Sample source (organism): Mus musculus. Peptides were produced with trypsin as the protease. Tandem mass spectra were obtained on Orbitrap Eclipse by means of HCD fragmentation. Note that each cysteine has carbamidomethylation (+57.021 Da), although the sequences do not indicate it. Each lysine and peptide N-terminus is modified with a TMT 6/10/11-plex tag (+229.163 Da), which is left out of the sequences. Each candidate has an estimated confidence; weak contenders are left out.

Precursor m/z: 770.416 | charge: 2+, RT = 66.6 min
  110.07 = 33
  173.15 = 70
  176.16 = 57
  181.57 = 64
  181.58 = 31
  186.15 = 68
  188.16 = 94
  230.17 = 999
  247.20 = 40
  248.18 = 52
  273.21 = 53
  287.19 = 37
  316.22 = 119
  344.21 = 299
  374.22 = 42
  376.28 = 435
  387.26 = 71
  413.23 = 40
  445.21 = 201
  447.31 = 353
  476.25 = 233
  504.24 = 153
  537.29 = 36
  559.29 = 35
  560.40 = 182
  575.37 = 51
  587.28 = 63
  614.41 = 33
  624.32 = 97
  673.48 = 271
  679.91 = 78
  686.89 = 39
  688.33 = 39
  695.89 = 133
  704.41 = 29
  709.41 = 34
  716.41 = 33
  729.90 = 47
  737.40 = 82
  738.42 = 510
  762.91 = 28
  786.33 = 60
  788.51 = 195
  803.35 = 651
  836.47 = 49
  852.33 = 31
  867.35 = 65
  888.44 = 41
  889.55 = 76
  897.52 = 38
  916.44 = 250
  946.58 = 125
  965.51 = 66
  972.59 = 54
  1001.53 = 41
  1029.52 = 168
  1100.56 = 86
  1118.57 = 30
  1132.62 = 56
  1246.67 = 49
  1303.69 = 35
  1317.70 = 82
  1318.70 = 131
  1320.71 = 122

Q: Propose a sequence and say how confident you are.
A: NCM[Oxidation]TDLLAK
Conf.: confident, 99%

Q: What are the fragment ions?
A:
m/z 230.17: intact tag
m/z 803.35: b5-CH4SO
m/z 738.42: prec-CH4SO++
m/z 376.28: y1
m/z 447.31: y2
m/z 344.21: b1
m/z 673.48: y4
m/z 916.44: b6-CH4SO
m/z 476.25: a2
m/z 788.51: y5
m/z 560.40: y3
m/z 1029.52: b7-CH4SO
m/z 504.24: b2
m/z 316.22: a1
m/z 1100.56: b8-CH4SO
m/z 889.55: y6
m/z 867.35: b5
m/z 587.28: b3-CH4SO
m/z 1132.62: y8-CH4SO
m/z 972.59: y7-CH4SO
m/z 688.33: b4-CH4SO
Further peaks fit a co-eluting peptide: GSYSLVEAQK (2+, m/z 770.44): b2 374.22, b3 537.29, y3 575.37, b4 624.32, y4 704.41, b5 737.40, b6 836.47, b7 965.51